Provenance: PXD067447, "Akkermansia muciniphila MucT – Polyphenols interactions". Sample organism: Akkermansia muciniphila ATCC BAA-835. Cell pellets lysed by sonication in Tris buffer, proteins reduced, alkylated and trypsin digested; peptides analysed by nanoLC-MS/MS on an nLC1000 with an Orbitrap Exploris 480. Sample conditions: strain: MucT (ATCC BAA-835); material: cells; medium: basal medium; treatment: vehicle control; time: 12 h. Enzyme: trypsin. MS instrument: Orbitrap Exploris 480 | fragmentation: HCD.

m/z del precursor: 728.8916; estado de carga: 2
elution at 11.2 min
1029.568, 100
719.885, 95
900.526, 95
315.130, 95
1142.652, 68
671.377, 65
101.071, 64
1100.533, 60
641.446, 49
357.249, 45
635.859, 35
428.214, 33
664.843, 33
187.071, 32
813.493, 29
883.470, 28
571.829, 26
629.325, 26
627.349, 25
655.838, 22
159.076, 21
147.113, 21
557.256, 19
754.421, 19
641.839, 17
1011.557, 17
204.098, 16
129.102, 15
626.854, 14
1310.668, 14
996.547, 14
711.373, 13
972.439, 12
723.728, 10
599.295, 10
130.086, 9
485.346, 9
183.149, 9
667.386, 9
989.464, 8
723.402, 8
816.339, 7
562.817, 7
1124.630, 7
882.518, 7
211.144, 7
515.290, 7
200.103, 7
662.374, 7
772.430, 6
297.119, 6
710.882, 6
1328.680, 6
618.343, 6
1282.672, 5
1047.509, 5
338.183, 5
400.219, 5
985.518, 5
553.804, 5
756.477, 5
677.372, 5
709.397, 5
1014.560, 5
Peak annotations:
y_1	147.113
y_3	357.249
y_4	485.346
y_5	641.446
y_6	756.477
y_7	813.493
y_8	900.526
y_9	1029.568
y_9++	515.290
y_10	1142.652
y_10++	571.829
y_11++	635.859
y_12++	671.377
b_2	187.071
b_3	315.130
b_4	428.214
b_5	557.256
b_8	816.339
b_9	972.439
b_10	1100.533
b_11++	599.295
b_12	1310.668
b_12++	655.838
y_1-H2O	129.102
y_1-NH3	130.086
y_8-H2O	882.518
y_9-H2O	1011.557
y_11-H2O++	626.854
y_11-NH3++	627.349
y_12-H2O++	662.374
b_3-H2O	297.119
a_2	159.076
a_4	400.219
a_12	1282.672
parent-H2O++	719.885
int(PI-CO)	183.149
int(AQ)	200.103
int(PI)	211.144
imm Q	101.071
Top candidate: DAQLESGDRKPIK
Assignment confidence: firm
Also possible: n/a
PTMs: none
Elemental formula: C61H105N19O22
Calculated monoisotopic mass: 1455.7682 Da
Precursor error: +0.3 ppm
Bond coverage: 12 of 12
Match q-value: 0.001
Protein match: Small ribosomal subunit protein uS19 (rpsS, B2UMT6)
Organism: Akkermansia muciniphila
Precursor neutral mass: 1455.769 Da
Specificity: one end was not made by the enzyme